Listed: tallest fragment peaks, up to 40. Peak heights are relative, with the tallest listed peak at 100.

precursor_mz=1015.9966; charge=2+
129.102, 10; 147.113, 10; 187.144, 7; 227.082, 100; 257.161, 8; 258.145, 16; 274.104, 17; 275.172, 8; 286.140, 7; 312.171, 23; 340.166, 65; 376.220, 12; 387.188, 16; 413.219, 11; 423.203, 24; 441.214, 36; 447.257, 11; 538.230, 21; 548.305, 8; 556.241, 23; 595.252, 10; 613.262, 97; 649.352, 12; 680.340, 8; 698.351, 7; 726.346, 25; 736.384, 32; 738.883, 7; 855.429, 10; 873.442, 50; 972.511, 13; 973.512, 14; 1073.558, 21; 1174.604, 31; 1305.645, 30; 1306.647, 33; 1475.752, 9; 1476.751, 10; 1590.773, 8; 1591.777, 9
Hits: unassigned

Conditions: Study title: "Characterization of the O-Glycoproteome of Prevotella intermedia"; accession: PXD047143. Species sampled: Prevotella intermedia ATCC 25611 = DSM 20706. Experimental condition: strain: ATCC 25611. Enzyme: trypsin. For these measurements the instrument was Orbitrap Fusion Lumos.